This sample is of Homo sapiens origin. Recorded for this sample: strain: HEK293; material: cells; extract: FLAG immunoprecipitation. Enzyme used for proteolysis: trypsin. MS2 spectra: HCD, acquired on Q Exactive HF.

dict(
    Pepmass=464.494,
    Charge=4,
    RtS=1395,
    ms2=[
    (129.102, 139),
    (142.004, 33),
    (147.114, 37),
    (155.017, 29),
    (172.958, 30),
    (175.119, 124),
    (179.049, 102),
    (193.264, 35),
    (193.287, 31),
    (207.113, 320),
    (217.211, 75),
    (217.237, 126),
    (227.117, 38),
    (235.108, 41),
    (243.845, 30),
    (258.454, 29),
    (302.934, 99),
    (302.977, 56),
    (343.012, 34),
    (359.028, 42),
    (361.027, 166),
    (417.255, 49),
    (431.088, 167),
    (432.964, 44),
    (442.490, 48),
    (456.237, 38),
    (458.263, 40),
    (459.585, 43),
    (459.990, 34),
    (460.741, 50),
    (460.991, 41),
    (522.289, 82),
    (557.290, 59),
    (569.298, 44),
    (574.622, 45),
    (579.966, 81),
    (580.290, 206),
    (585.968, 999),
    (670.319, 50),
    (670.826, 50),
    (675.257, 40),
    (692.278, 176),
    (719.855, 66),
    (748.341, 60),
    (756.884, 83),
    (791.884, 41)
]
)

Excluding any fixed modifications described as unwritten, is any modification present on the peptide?
Nope.

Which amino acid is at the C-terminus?
Arginine (R).

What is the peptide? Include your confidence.
VSRPENEQLRNDNKR (prob. 99%)

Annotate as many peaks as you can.
175.119 y1, 417.255 y3, 458.263 y7++, 459.990 precursor-H2O++++, 522.289 y8++, 569.298 b5, 585.968 y14+++, 719.855 b12++, 756.884 y12++

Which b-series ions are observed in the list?
b5 and b12.

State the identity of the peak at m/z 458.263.
The identity of the m/z 458.263 peak is y7++: the last 7 residues (LRNDNKR), charge 2+.

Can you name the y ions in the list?
y1, y3, y7, y8, y12 and y14.

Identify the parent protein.
Protein LSM14 homolog A (LSM14A, Q8ND56), residues 244 to 258.